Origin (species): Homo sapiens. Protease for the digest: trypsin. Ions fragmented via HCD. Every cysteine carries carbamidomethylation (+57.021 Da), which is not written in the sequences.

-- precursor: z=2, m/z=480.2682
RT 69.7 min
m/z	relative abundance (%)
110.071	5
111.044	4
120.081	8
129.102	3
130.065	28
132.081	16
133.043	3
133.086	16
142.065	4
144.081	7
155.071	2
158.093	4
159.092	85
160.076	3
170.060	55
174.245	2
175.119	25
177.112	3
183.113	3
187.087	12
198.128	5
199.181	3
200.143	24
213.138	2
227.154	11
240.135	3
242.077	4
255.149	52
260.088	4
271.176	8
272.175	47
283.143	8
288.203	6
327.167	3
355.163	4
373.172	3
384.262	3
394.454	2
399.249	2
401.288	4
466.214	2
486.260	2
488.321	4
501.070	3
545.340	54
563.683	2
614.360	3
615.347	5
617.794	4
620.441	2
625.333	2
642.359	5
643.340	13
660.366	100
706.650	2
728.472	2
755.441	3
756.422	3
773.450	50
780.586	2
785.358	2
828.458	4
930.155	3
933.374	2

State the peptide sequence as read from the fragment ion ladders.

The precursor is at m/z 480.2682, its charge is 2+, and its neutral mass is 958.522 Da.

The y ladder begins at 19.018 (water plus a proton) and is read from the C-terminus:
y1 175.119: +156.101 = R
y2 288.203: +113.084 = L/I
y3 401.288: +113.085 = L/I
y4 488.321: +87.033 = S
y5 545.340: +57.019 = G
y6 660.366: +115.026 = maybe D
y7 773.450: +113.084 = L/I
From the final y ion to the whole peptide (MH+): 186.08 = W

Together the steps give WL[115.026]GSLLR, with each open stretch written as its mass. Leu and Ile weigh the same, so both are written L.

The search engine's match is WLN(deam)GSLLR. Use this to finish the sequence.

115.026 Da is N(deam), whose residues add up to 115.027.
Peptide mass: 958.524 Da (calculated).

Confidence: 0.99
Peak assignments: 175.119 (y1), 288.203 (y2), 401.288 (y3), 488.321 (y4), 545.340 (y5), 660.366 (y6), 773.450 (y7), 158.093 (y1-NH3), 271.176 (y2-NH3), 384.262 (y3-NH3), 642.359 (y6-H2O), 643.340 (y6-NH3), 755.441 (y7-H2O), 756.422 (y7-NH3), 272.175 (a2), 242.077 (internal-N(deam)GS-H2O), 260.088 (internal-N(deam)GS), 373.172 (internal-LN(deam)GS), 159.092 (W immonium)